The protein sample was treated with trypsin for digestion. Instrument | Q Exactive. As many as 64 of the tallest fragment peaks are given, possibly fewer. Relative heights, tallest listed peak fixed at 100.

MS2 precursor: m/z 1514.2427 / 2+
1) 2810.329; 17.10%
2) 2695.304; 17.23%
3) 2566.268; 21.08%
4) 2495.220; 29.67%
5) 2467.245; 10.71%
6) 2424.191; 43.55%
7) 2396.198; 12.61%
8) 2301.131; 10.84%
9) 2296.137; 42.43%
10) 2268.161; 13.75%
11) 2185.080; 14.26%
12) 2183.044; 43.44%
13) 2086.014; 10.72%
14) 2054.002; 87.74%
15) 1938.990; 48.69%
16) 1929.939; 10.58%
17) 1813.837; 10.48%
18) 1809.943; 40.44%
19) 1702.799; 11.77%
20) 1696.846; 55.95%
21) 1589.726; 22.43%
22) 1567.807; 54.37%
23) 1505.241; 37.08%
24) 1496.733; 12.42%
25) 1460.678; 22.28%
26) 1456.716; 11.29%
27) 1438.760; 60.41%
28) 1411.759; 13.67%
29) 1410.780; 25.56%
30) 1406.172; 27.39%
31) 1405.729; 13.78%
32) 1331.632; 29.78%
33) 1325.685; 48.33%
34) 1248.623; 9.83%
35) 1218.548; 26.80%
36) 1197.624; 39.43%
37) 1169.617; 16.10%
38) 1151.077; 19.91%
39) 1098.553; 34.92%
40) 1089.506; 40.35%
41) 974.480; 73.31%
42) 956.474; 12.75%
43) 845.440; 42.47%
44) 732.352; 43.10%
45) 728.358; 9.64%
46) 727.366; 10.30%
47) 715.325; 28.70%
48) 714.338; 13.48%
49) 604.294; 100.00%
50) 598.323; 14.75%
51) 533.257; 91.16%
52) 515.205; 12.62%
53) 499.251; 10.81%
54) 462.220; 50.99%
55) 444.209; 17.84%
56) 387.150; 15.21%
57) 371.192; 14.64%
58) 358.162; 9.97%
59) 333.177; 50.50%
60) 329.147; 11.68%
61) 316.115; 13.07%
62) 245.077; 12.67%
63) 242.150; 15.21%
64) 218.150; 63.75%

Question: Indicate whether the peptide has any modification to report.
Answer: Nope.

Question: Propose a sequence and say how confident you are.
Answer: GLAEQVESQRVQIEELEDELQAAEDAK
Estimated probability: 99%
Other contenders: none

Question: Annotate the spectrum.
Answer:
m/z 218.150: y2+
m/z 242.150: b3+
m/z 245.077: int(ED)
m/z 316.115: int(AED)
m/z 329.147: int(AEQ)
m/z 333.177: y3+
m/z 358.162: int(LED)
m/z 371.192: b4+
m/z 387.150: int(AAED)
m/z 444.209: y4-H2O+
m/z 462.220: y4+
m/z 499.251: b5+
m/z 533.257: y5+
m/z 598.323: b6+
m/z 604.294: y6+
m/z 714.338: y7-H2O+
m/z 715.325: y7-NH3+
m/z 727.366: b7+
m/z 732.352: y7+
m/z 845.440: y8+
m/z 956.474: y9-H2O+
m/z 974.480: y9+
m/z 1089.506: y10+
m/z 1098.553: b10+
m/z 1197.624: b11+
m/z 1218.548: y11+
m/z 1325.685: b12+
m/z 1331.632: y12+
m/z 1410.780: a13+
m/z 1438.760: b13+
m/z 1460.678: y13+
m/z 1505.241: precursor-H2O++
m/z 1567.807: b14+
m/z 1589.726: y14+
m/z 1696.846: b15+
m/z 1702.799: y15+
m/z 1809.943: b16+
m/z 1813.837: y16-NH3+
m/z 1929.939: y17+
m/z 1938.990: b17+
m/z 2054.002: b18+
m/z 2086.014: y18+
m/z 2183.044: b19+
m/z 2296.137: b20+
m/z 2301.131: y20+
m/z 2396.198: a21+
m/z 2424.191: b21+
m/z 2467.245: a22+
m/z 2495.220: b22+
m/z 2566.268: b23+
m/z 2695.304: b24+
m/z 2810.329: b25+

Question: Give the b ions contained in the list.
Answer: b3, b4, b5, b6, b7, b10, b11, b12, b13, b14, b15, b16, b17, b18, b19, b20, b21, b22, b23, b24 and b25.

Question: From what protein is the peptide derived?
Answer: Myosin motor domain-containing protein (DPMN_026642, A0A9D4RDQ0), residues 1429 to 1455.